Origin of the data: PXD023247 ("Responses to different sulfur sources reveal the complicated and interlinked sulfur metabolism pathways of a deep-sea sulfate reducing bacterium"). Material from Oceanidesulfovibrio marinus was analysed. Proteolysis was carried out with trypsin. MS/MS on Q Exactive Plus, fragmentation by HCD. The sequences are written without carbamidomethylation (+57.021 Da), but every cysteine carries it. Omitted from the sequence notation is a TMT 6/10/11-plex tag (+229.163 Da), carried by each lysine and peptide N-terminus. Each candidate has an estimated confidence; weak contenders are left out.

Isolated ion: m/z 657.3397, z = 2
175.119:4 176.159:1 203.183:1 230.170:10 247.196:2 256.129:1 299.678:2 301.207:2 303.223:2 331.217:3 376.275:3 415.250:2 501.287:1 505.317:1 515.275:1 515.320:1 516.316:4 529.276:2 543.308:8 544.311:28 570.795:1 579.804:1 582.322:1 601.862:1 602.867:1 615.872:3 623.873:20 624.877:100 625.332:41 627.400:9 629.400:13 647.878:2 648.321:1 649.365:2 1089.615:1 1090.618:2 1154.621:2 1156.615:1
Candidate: AAEAM[Oxidation]GISYR (90%)
Modifications: oxidation on M5
Monoisotopic mass: 1312.6648 Da
Mass error: +0.0 ppm
Explained intensity: 6%
Bonds covered: 3 of 9
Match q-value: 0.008
Taxon: Oceanidesulfovibrio marinus
Precursor neutral mass: 1312.665 Da
Labelled peaks:
- y1, 175.119
- b1, 301.207
- b3, 501.287
- cleaved tag, 230.170